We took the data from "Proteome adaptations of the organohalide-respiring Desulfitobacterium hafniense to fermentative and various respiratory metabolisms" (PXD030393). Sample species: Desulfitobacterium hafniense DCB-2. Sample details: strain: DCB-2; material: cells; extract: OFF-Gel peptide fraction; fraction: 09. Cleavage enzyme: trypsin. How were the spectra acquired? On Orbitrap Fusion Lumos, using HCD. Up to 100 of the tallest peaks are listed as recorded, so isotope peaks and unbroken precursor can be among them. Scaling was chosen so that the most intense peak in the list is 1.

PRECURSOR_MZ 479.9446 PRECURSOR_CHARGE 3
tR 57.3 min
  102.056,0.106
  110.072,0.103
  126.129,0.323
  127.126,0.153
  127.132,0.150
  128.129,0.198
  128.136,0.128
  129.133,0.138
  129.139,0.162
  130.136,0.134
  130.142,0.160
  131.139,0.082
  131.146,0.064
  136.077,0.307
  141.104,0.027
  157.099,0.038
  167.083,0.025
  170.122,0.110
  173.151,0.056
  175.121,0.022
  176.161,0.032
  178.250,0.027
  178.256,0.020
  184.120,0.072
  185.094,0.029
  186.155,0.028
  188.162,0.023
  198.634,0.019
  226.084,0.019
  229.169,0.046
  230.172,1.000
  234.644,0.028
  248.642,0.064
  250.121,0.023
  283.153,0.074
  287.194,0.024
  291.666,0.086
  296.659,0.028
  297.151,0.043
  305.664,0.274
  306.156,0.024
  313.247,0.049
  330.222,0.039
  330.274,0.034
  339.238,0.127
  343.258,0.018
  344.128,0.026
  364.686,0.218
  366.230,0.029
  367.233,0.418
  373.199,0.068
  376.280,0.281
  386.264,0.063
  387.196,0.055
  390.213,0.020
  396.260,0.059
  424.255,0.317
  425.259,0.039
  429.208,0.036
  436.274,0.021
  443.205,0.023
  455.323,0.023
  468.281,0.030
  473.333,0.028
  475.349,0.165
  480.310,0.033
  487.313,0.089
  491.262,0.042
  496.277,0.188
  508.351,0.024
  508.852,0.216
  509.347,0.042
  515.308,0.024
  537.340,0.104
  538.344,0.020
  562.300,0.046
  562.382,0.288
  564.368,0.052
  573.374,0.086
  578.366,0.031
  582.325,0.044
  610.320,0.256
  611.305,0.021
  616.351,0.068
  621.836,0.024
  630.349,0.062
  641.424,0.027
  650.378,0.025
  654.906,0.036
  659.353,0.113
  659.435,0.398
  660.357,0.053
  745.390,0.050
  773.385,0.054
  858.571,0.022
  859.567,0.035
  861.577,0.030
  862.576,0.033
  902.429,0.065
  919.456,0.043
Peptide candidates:
1. (+229.16)-GHILEPATGTGR (highly likely)
Formula: C59[13C]4H105N18[15N]O19
Calculated mass: 1436.7939 Da
Matched intensity: 40%
Bonds covered: 8 of 11
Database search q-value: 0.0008
Precursor neutral mass: 1436.812 Da
Order taken from the database: L4-E5, G9-G11
Marked peaks: 230.17 is intact tag, 126.13 is tag reporter, 424.26 is b2, 128.13 is tag reporter, 129.14 is tag reporter, 130.14 is tag reporter, 127.13 is tag reporter, 127.13 is tag reporter, 129.13 is tag reporter, 130.14 is tag reporter, 128.14 is tag reporter, 659.35 is y7, 102.06 is Imm-E, 537.34 is b3, 110.07 is Imm-H, 131.14 is tag reporter, 131.15 is tag reporter, 396.26 is a2, 660.36 is y7 isotope, 562.30 is y6, 491.26 is y5, 509.35 is a3, 425.26 is b2 isotope, 287.19 is b1, 175.12 is y1, 390.21 is y4, 538.34 is b3 isotope